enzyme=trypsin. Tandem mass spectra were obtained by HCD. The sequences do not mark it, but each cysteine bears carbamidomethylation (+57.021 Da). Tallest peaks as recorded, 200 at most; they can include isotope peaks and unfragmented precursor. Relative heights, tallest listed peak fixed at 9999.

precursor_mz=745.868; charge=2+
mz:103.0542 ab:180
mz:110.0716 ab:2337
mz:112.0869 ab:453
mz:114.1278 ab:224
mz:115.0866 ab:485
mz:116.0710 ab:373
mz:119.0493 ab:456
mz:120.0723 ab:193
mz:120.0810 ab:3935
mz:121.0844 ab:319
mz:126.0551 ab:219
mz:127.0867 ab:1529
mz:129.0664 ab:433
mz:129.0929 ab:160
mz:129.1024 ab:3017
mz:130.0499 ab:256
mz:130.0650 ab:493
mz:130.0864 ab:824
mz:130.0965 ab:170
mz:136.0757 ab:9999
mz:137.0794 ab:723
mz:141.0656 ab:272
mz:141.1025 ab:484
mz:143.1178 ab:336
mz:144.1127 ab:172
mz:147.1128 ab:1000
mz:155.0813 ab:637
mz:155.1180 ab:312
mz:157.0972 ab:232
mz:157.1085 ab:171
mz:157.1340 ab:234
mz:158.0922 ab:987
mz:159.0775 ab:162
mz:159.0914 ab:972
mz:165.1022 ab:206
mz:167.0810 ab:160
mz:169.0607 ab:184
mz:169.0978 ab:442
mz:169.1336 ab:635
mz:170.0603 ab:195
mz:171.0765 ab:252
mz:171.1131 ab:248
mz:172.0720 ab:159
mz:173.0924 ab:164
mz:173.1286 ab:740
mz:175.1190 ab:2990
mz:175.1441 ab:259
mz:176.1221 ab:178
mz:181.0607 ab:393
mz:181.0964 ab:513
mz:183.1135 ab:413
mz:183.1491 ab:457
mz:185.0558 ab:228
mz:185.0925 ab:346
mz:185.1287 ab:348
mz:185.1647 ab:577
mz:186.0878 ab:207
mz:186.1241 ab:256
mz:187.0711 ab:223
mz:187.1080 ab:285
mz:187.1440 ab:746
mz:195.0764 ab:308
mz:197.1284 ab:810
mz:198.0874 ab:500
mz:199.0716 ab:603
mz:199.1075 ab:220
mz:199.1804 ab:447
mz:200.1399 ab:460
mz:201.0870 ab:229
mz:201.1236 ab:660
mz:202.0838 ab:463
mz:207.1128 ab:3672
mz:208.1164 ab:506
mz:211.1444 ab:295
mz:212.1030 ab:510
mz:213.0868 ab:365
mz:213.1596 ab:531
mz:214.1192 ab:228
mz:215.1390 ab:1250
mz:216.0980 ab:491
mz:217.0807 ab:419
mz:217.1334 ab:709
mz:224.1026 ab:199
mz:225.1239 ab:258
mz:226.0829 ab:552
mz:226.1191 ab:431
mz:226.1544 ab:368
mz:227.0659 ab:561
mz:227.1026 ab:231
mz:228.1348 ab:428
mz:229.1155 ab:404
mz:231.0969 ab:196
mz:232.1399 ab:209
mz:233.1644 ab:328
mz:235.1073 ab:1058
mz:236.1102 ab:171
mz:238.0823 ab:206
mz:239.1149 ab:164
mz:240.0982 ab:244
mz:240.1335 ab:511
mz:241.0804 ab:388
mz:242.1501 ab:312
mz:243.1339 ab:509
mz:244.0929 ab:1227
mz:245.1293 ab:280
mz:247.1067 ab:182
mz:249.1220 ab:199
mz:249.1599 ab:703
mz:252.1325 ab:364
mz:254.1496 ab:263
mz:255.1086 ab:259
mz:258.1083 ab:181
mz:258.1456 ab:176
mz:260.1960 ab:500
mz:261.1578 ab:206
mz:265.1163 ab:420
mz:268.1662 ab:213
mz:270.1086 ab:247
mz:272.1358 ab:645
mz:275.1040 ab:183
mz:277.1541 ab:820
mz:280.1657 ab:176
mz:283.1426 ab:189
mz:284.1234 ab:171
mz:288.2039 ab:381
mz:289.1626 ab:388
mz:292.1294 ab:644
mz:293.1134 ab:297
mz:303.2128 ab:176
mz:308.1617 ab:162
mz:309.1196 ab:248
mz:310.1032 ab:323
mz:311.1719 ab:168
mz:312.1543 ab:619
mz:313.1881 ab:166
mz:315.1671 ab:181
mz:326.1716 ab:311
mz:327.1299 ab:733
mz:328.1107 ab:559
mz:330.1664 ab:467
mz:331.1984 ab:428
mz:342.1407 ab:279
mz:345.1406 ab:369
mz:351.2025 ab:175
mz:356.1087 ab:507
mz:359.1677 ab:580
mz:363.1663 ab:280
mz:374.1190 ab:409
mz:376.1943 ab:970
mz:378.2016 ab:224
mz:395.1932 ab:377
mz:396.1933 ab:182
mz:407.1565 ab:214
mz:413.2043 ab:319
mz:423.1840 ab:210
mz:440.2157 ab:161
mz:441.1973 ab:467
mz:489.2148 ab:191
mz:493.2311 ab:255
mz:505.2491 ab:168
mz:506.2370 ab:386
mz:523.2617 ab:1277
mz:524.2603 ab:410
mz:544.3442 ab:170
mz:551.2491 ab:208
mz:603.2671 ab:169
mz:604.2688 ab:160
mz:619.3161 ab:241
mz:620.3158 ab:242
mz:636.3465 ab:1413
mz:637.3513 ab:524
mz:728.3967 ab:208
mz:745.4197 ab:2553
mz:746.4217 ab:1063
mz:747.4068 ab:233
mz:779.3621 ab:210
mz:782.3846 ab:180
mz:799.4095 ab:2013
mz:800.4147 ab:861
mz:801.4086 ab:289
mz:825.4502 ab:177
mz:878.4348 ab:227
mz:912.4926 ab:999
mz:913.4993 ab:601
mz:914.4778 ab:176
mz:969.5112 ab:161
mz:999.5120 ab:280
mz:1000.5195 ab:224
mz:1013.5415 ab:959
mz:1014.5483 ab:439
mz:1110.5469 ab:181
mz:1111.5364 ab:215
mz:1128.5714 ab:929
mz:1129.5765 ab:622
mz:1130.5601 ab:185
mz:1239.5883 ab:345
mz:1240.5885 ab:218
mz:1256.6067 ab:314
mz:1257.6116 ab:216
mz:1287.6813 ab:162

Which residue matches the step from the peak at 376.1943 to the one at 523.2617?
The spacing of 147.0674 matches phenylalanine (F), whose residue mass is 147.0684.

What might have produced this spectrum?
AYQDTLYLFSNR
Confidence: almost certain, 99%

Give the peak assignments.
{"112.0869": "imm. R-17", "120.0810": "imm. F", "121.0844": "imm. F M+1", "136.0757": "imm. Y", "137.0794": "imm. Y M+1", "157.1085": "y1-18", "158.0922": "y1-17", "175.1190": "y1", "176.1221": "y1 M+1", "187.1440": "TL-28 internal", "197.1284": "TL-18 internal", "199.0716": "DT-18 internal", "202.0838": "SN internal", "207.1128": "a2", "208.1164": "a2 M+1", "215.1390": "TL internal", "216.0980": "QD-28 internal", "217.0807": "DT internal", "233.1644": "LF-28 internal", "235.1073": "b2", "236.1102": "b2 M+1", "244.0929": "QD internal", "249.1599": "LY-28 internal", "261.1578": "LF internal", "272.1358": "y2-17", "277.1541": "LY internal", "289.1626": "y2", "292.1294": "YQ internal", "312.1543": "DTL-18 internal", "327.1299": "QDT-18 internal", "330.1664": "DTL internal", "345.1406": "QDT internal", "359.1677": "y3-17", "363.1663": "b3", "376.1943": "y3", "378.2016": "TLY internal", "407.1565": "YQD internal", "493.2311": "DTLY internal", "505.2491": "y4-18", "506.2370": "y4-17", "523.2617": "y4", "524.2603": "y4 M+1", "619.3161": "y5-17", "636.3465": "y5", "637.3513": "y5 M+1", "782.3846": "y6-17", "799.4095": "y6", "800.4147": "y6 M+1", "912.4926": "y7", "913.4993": "y7 M+1", "1013.5415": "y8", "1014.5483": "y8 M+1", "1111.5364": "y9-17", "1128.5714": "y9", "1129.5765": "y9 M+1"}